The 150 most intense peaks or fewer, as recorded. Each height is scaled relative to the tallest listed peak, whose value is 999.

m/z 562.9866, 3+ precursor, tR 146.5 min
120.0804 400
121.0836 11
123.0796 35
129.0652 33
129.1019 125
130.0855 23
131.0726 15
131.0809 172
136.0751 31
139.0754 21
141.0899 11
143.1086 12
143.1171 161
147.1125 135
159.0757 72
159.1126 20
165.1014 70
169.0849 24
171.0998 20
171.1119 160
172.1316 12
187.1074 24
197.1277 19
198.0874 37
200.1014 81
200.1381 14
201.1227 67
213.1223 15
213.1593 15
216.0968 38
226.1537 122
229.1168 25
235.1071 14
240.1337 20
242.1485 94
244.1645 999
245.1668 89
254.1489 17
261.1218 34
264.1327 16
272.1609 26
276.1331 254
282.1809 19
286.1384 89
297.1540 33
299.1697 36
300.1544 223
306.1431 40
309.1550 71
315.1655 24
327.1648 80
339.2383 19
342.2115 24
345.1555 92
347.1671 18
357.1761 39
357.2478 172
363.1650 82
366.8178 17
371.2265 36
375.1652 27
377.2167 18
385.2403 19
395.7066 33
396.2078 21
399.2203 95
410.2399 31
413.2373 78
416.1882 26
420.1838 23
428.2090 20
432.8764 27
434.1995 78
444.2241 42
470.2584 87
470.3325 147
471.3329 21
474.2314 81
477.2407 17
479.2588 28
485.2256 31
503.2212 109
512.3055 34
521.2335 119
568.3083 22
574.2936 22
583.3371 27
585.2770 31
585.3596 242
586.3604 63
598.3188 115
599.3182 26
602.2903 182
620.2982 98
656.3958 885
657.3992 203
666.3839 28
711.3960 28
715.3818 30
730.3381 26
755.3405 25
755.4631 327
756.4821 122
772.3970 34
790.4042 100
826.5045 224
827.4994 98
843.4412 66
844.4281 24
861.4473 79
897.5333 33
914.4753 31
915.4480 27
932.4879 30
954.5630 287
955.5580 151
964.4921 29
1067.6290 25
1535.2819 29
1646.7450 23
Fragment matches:
* 244.16 = y2
* 656.40 = y6
* 120.08 = imm F
* 755.46 = y7
* 954.56 = y10
* 276.13 = int FQ
* 585.36 = y5
* 826.50 = y8
* 300.15 = int ADI
* 657.40 = y6 M+1
* 602.29 = b6-H2O
* 131.08 = a2
* 357.25 = y3
* 143.12 = int IG-CO
* 171.11 = int IG
* 955.56 = y10 M+1
* 470.33 = y4
* 147.11 = y1
* 129.10 = y1-H2O
* 226.15 = y2-H2O
* 521.23 = b5
* 503.22 = b5-H2O
* 790.40 = b8
* 620.30 = b6
* 399.22 = int VADI
* 242.15 = int IGA
* 345.16 = int FQS-H2O
* 286.14 = int VAD
* 245.17 = y2 M+1
* 363.17 = int FQS
* 200.10 = int GAA
* 861.45 = b9
* 434.20 = b4
* 413.24 = int ADIL
* 159.08 = b2
* 201.12 = int DI-CO
* 843.44 = b9-H2O
* 586.36 = y5 M+1
* 306.14 = b3
* 357.18 = int AVAD
* 216.10 = int QS
* 198.09 = int QS-H2O
* 299.17 = int GAAV
* 772.40 = b8-H2O
* 297.15 = int QSV-H2O
* 129.07 = int GA
* 897.53 = y9
* 914.48 = b10-H2O
* 932.49 = b10
* 715.38 = b7-H2O
* 915.45 = b10-NH3
* 416.19 = b4-H2O
* 1067.63 = y11
* 229.12 = int DI
* 844.43 = b9-NH3
* 187.11 = int SV
* 315.17 = int QSV
* 130.09 = y1-NH3
* 471.33 = y4 M+1
* 159.11 = int SV-CO
* 339.24 = y3-H2O
* 347.17 = int AFQ
* 213.16 = int VI
* 121.08 = imm F M+1
Top hit: SAFQSVIGAAVADILPK
Posterior probability: 0.99
Lower-ranked matches: none close
Mods: none
Molecular formula: C77H127N19O23
Matched intensity: 81%
Cleavages seen: 15 of 16
Protein match: RHBDL1_2_3 (MEDL_54629, A0A8S3U9E9)
Protein positions: 276-292
Organism: Mytilus edulis
Measured neutral mass: 1685.938 Da

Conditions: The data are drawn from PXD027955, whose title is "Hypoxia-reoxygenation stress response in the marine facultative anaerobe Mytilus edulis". Source species: Mytilus edulis. The study tests how isolated mitochondria of the blue mussel respond to acute hypoxia-reoxygenation stress (10 min anoxia then 15 min reoxygenation) compared with normoxic controls. Enriched mitochondrial phosphoproteins were analysed by label-free LC-MS/MS in five biological replicates per condition. Sample details: material: digestive gland mitochondria; extract: phosphoprotein enrichment; treatment: normoxic control. Proteins were cut into peptides with trypsin. Instrument for these spectra: Q Exactive.